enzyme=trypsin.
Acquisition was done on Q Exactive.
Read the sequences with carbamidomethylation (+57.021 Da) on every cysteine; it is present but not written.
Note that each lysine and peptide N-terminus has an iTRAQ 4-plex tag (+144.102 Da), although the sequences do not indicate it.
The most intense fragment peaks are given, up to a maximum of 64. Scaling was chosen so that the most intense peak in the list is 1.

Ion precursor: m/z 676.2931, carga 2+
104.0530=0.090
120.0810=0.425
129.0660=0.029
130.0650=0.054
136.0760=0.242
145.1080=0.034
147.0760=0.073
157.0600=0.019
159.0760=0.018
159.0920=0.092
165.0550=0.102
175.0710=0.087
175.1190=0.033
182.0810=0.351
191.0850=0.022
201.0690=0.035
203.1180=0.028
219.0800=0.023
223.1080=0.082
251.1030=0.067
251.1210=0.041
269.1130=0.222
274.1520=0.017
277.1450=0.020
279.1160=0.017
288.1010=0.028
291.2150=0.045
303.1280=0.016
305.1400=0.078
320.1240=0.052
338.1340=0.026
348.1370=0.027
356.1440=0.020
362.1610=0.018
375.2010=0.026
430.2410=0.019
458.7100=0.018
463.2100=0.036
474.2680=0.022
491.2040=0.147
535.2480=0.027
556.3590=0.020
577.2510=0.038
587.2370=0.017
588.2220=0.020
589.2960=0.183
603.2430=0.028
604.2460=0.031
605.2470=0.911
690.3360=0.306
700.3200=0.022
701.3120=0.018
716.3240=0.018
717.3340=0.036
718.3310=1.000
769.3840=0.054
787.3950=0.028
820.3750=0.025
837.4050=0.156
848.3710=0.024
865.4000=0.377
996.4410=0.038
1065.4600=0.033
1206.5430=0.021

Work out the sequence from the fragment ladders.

With a charge of 2+, the precursor at m/z 676.2931 amounts to 1350.572 Da as a neutral molecule.

y series, read from the C-terminus, starting from water plus a proton (19.018):
y1 182.0810: +163.0632 = Y
y2 269.1130: +87.0320 = S
y3 356.1440: +87.0310 = S
Taking the last y ion from MH+ leaves 995.43 = residues left unassigned

The b series is read from the N-terminus and starts from a proton (1.007):
b1 305.1400: +304.1327 = C(+57.02) with the terminal +144.10
b2 362.1610: +57.0210 = G
b3 491.2040: +129.0430 = E
b4 605.2470: +114.0430 = N
b5 718.3310: +113.0840 = L/I
b6 865.4000: +147.0690 = F
b7 996.4410: +131.0410 = M
Subtract the last b ion from the whole peptide (MH+, less water): 337.13 = residues left unassigned

Result: CGENLFMSSY, 1350.571 Da (calculated). The mass differences alone cannot distinguish L from I.

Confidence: 0.99
Assigned peaks:
- 104.0530: M immonium
- 120.0810: F immonium
- 136.0760: Y immonium
- 145.1080: intact tag
- 147.0760: SS-CO internal
- 157.0600: SS-H2O internal
- 175.0710: SS internal
- 182.0810: y1
- 191.0850: MS-CO internal
- 201.0690: MS-H2O internal
- 219.0800: MS internal
- 251.1030: y2-H2O
- 251.1210: FM-CO internal
- 269.1130: y2
- 277.1450: a1
- 279.1160: FM internal
- 305.1400: b1
- 338.1340: y3-H2O
- 356.1440: y3
- 362.1610: b2
- 375.2010: NLF internal
- 463.2100: a3
- 491.2040: b3
- 577.2510: a4
- 587.2370: b4-H2O
- 588.2220: b4-NH3
- 605.2470: b4
- 690.3360: a5
- 700.3200: b5-H2O
- 718.3310: b5
- 837.4050: a6
- 848.3710: b6-NH3
- 865.4000: b6
- 996.4410: b7
- 1065.4600: b8-H2O